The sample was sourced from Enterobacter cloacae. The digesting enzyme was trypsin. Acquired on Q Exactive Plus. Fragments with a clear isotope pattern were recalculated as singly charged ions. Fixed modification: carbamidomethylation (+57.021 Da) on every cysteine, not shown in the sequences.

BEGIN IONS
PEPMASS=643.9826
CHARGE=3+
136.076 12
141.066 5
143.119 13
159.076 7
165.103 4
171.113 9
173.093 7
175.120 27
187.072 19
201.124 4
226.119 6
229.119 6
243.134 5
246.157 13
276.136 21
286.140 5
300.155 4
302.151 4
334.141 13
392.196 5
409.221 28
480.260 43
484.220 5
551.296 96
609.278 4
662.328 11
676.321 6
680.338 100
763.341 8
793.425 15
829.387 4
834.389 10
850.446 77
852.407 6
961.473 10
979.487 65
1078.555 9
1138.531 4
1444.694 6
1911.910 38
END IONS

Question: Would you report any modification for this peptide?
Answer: Nope.

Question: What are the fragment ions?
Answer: 680.34: y6, 551.30: y5, 850.45: y8, 979.49: y9, 480.26: y4, 409.22: y3, 175.12: y1, 276.14: FQ internal, 187.07: b2, 793.43: y7, 246.16: y2, 143.12: AV-CO internal, 334.14: b3, 136.08: immonium Y, 662.33: y6-H2O, 961.47: y9-H2O, 834.39: b8-H2O, 1078.56: y10, 171.11: AV internal, 763.34: b7-H2O, 173.09: AT internal, 159.08: a2, 229.12: VE internal, 243.13: LE internal, 392.20: y3-NH3, 286.14: VEG internal, 300.16: AVE internal, 201.12: VE-CO internal

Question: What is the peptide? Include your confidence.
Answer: GEFQFATAVEGLEAAYAR
How sure: 0.99
Alternative assignments: none

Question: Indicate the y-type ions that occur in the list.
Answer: y1, y2, y3, y4, y5, y6, y7, y8, y9 and y10.

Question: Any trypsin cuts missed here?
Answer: It has none.

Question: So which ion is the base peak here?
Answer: The peak at m/z 680.338 is y6: the last 6 residues (EAAYAR), charge 1+.